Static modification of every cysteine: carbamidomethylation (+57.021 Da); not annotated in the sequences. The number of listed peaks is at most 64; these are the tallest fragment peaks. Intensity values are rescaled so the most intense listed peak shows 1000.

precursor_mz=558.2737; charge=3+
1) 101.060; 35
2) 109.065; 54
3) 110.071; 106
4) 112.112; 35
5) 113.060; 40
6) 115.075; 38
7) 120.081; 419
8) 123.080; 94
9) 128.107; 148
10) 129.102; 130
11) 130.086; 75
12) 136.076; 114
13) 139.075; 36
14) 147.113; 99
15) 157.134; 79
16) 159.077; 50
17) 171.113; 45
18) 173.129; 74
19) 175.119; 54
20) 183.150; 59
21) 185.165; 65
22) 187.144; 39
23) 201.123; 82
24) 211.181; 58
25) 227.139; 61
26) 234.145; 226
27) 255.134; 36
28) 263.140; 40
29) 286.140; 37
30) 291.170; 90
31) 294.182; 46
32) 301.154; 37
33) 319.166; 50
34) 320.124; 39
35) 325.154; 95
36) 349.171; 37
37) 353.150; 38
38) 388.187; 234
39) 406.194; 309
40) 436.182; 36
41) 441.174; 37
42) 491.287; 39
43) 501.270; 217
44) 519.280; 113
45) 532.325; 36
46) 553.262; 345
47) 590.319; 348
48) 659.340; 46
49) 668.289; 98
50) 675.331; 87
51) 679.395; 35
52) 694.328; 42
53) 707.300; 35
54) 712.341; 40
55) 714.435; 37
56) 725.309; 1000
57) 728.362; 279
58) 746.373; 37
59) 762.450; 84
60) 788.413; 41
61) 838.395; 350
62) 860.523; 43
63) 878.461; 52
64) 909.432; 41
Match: [+42.0106]-LYSIASSALGDFGDSK
Assignment confidence: 0.85
Mods: acetylation on the N-terminus; Molecular formula: C74H113N17O27; Calculated mass: 1671.7992 Da; Bond coverage: 12 of 15
Peak assignments: 147.113 = y1, 234.145 = y2, 349.171 = y3, 553.262 = y5, 668.289 = y6, 725.309 = y7, 838.395 = y8, 909.432 = y9, 319.166 = b2, 406.194 = b3, 519.280 = b4, 590.319 = b5, 129.102 = y1-H2O, 130.086 = y1-NH3, 109.065 = y2-NH3++, 707.300 = y7-H2O, 301.154 = b2-H2O, 388.187 = b3-H2O, 501.270 = b4-H2O, 659.340 = b6-H2O, 746.373 = b7-H2O, 128.107 = a1, 291.170 = a2, 491.287 = a4, 159.077 = AS internal, 171.113 = LG internal, 173.129 = SI-CO internal, 201.123 = SI internal, 286.140 = LGD internal, 320.124 = GDF internal, 120.081 = F immonium, 136.076 = Y immonium

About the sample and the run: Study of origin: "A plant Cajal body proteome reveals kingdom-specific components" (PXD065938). This one is from Nicotiana benthamiana. The proteins were cleaved with trypsin. Multiply charged fragments may be listed at their singly charged m/z, since the data were charge-deconvoluted.